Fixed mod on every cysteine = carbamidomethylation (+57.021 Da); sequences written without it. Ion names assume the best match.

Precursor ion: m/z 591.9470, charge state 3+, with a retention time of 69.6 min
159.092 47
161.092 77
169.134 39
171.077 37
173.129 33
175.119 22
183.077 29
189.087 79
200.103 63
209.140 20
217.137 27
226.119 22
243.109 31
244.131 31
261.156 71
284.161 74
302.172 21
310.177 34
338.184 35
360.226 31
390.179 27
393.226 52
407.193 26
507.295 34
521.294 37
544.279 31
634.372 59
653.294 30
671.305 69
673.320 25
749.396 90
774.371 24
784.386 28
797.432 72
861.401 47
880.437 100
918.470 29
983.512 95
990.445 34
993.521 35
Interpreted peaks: 310.177 -> y2 +YK, 544.279 -> y4 +SF, 673.320 -> y5 +E, 774.371 -> y6 +T, 861.401 -> y7 +S, 990.445 -> y8 +E, 244.131 -> b2 +KD, 407.193 -> b3 +Y, 671.305 -> b5 +TY, 784.386 -> b6 +I, 226.119 -> b2-H2O, 653.294 -> b5-H2O
Proposed peptide: KDYTYIESTESFYK
Est. probability: 99%
Runners-up: none
Modifications: none | Elemental formula: C82H116N16O28 | Calculated monoisotopic mass: 1772.8145 Da | Precursor error: +2.6 ppm | Matched intensity: 23% | Source protein: Multi-binding protein (BmMBP, Q0KKW8) | Organism: Bombyx mori | Stretches of unproven order: K1-D2, T4-Y5, S11-F12, Y13-K14
Apparently also in the isolation window: TSLMNQFVNK, 2+, precursor 591.30. Ions: 189.087 -> b2, 261.156 -> y2, 302.172 -> b3, 360.226 -> y3, 507.295 -> y4, 749.396 -> y6, 880.437 -> y7, 993.521 -> y8

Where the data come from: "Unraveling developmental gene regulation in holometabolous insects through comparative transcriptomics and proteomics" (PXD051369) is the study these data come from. Species of origin: Bombyx mori. Protein cleavage by trypsin. Spectra were acquired by HCD fragmentation; the instrument was Orbitrap Exploris 480.